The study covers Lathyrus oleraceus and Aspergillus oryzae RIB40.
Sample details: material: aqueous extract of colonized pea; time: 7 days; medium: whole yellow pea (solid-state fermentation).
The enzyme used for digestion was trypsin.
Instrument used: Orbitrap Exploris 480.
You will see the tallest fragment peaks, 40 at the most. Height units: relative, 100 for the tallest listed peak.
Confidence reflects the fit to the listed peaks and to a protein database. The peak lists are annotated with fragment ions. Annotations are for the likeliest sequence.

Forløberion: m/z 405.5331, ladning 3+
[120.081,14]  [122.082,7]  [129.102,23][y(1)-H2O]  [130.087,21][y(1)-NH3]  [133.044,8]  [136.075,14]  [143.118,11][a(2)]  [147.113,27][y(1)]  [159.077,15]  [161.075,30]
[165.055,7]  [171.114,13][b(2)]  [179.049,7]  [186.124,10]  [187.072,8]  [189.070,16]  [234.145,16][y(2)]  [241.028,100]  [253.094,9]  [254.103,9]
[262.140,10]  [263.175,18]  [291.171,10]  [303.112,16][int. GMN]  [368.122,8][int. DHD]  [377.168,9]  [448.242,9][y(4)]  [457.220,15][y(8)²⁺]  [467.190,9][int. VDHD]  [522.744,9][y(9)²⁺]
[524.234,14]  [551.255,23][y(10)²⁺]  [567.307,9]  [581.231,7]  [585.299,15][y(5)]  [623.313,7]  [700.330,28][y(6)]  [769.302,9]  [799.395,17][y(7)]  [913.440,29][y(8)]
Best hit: LGMNVDHDVSK
ID confidence: 99%
Chemical formula: C50H83N15O18S
Precursor mass error: +1.1 ppm
Share of listed intensity explained: 45%
Protein: DNA, SC005 (AO090005000386, Q2USK9)
Residues the ladder does not order: D8-V9